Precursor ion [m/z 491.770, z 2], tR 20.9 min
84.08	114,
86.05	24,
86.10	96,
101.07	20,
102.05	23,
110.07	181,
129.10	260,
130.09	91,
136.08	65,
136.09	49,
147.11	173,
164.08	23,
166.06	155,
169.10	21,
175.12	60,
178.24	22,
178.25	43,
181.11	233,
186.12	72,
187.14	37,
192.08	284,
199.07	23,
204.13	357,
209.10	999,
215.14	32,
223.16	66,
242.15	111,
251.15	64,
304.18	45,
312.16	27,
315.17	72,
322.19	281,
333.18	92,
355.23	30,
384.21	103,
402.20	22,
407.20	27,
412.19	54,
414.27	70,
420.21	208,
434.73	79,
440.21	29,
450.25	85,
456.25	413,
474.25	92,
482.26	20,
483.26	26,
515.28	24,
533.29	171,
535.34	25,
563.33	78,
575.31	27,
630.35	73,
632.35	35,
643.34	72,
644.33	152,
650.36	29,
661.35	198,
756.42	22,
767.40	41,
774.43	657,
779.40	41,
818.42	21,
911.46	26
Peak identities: 147.11 -> y1 +K, 204.13 -> y2 +G, 333.18 -> y3 +E, 420.21 -> y4 +S, 533.29 -> y5 +L, 661.35 -> y6 +Q, 774.43 -> y7 +L, 456.25 -> y8^2 +H, 209.10 -> b2 +AH, 322.19 -> b3 +L, 450.25 -> b4 +Q, 563.33 -> b5 +L, 650.36 -> b6 +S, 779.40 -> b7 +E, 129.10 -> y1-H2O, 130.09 -> y1-NH3, 186.12 -> y2-H2O, 315.17 -> y3-H2O, 402.20 -> y4-H2O, 515.28 -> y5-H2O, 643.34 -> y6-H2O, 644.33 -> y6-NH3, 756.42 -> y7-H2O, 304.18 -> b3-H2O, 632.35 -> b6-H2O, 818.42 -> b8-H2O, 181.11 -> a2, 535.34 -> a5, 483.26 -> p-NH3^2, 223.16 -> int. HL-CO, 242.15 -> int. LQ, 251.15 -> int. HL, 355.23 -> int. LQL, 84.08 -> immonium K-NH3, 86.10 -> immonium L/I, 101.07 -> immonium Q, 102.05 -> immonium E, 110.07 -> immonium H
Ranking:
1) AHLQLSEGK (99%)
Modifications: none | Formula: C42H71N13O14 | Calculated monoisotopic mass: 981.5243 Da | Share of listed intensity explained: 79% | Bonds covered: 8 of 8 | Observed mass: 981.525 Da

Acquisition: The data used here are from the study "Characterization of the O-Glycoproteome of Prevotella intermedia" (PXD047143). The specimen is from Prevotella intermedia ATCC 25611 = DSM 20706. Sample conditions: strain: ATCC 25611. The enzyme used for digestion was trypsin. MS2 spectra: HCD, acquired on Orbitrap Fusion Lumos.